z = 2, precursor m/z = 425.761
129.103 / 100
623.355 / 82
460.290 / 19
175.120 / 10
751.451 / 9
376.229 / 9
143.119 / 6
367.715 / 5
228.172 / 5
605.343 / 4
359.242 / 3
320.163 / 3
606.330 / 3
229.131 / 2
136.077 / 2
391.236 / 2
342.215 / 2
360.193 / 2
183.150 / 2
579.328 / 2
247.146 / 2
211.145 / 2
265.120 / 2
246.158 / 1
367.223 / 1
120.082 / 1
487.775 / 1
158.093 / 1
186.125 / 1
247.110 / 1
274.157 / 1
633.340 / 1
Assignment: VKYTLAR (confidence 99%)
Chemical formula: C39H67N11O10; Bond coverage: 6 of 6; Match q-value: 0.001; Protein: Small ribosomal subunit protein uS4 (LOC113502023, A0A7E5WFJ6); Location: 47-53; Taxon: Trichoplusia ni; Neutral mass: 849.507 Da
Ion assignments: 175.120 y1, 246.158 y2, 359.242 y3, 460.290 y4, 623.355 y5, 751.451 y6, 376.229 y6++, 228.172 b2, 391.236 b3, 158.093 y1-NH3, 229.131 y2-NH3, 342.215 y3-NH3, 605.343 y5-H2O, 606.330 y5-NH3, 367.223 y6-H2O++, 367.715 y6-NH3++, 211.145 b2-NH3, 247.110 int. YT-H2O, 265.120 int. YT, 136.077 immonium Y

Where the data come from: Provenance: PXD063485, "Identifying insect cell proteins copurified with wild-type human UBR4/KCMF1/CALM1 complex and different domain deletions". This one is from Trichoplusia ni. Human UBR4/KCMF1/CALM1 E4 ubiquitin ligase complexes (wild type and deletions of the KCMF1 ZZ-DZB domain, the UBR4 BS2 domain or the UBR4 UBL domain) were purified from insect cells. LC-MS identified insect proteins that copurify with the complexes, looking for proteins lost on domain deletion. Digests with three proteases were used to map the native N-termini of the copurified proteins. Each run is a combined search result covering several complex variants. Experimental condition: strain: High Five cells; material: purified recombinant human UBR4/KCMF1/CALM1 complex with copurified insect proteins; extract: HisTrap affinity and size-exclusion purification. The proteins had been digested by trypsin. The instrument was Orbitrap Exploris 480, and the fragmentation method was HCD.